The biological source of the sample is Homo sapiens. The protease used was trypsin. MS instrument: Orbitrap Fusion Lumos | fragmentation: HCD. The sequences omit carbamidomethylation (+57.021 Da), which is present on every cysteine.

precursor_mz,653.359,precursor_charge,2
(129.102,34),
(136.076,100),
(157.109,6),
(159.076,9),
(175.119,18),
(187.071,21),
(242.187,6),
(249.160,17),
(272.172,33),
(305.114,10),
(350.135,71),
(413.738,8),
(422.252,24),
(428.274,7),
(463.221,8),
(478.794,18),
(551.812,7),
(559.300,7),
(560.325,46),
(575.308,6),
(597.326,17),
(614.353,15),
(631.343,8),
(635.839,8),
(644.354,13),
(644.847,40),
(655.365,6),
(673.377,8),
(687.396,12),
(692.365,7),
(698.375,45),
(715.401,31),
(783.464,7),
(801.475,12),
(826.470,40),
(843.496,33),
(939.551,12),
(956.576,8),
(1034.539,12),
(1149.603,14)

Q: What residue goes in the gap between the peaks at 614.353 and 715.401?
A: The gap is 101.048, which matches threonine (T), residue mass 101.048.

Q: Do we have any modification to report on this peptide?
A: No modification to report.

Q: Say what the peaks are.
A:
136.076 Imm-Y
157.109 y1-18
159.076 a2
175.119 y1
187.071 b2
242.187 int(IK)
272.172 y2
350.135 b3
413.738 y6-17^2+
422.252 y6^2+
428.274 y3
463.221 b4
478.794 y7^2+
551.812 y8-17^2+
560.325 y8^2+
597.326 y4-17
614.353 y4
644.354 p-18^2+
644.847 p-17^2+
692.365 b6
698.375 y5-17
715.401 y5
826.470 y6-17
843.496 y6
939.551 y7-17
956.576 y7
1034.539 b8

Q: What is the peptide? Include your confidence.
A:
  GEYIKTWRPR	high, 99%

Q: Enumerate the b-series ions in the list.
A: b2, b3, b4, b6 and b8.

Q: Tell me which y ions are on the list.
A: y1, y2, y3, y4, y5, y6, y7 and y8.

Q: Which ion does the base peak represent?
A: The ion at m/z 136.076 is Imm-Y, corresponding to the immonium ion of tyrosine.